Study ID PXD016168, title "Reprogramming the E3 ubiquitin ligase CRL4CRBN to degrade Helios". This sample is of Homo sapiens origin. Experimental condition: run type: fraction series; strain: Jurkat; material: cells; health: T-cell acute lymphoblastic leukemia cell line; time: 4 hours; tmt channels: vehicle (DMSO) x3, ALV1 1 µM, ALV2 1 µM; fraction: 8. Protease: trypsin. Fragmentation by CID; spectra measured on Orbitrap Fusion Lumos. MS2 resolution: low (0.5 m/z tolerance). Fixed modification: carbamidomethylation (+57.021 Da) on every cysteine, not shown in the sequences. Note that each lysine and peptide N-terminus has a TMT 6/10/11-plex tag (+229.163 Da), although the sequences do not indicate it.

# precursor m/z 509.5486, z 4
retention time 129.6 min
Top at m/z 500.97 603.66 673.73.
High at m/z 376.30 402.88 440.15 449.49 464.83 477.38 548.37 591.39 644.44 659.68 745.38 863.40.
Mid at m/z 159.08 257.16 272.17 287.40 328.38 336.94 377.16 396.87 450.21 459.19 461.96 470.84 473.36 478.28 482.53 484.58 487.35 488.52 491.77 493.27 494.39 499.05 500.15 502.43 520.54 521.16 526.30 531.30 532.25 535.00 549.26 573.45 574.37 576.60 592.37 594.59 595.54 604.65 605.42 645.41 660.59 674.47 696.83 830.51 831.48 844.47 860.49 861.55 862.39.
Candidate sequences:
- VMALWHQLHVNTK | 0.99
Elemental formula: C88[13C]8H153N23[15N]2O21S
Calculated mass: 2034.1603 Da
Precursor error: +2.5 ppm
Explained intensity: 45%
Backbone bonds with an ion: 9 of 12
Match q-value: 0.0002
Organism: Homo sapiens
Precursor neutral mass: 2034.165 Da
Order not shown by the fragments: V1-A3, L8-H9
Explained peaks:
y1	376.30
y2	477.38
y3	591.39
y6++	470.84
y7++	535.00
y8++	603.66
y8+++	402.88
y10+++	502.43
b3	531.30
b4	644.44
b6++	484.58
b7++	548.37
b9++	673.73
b9+++	449.49
y3-H2O	573.45
y3-NH3	574.37
b5 or b12++	830.51
W immonium	159.08
y1 iso1	377.16
y2 iso1	478.28
y3 iso1	592.37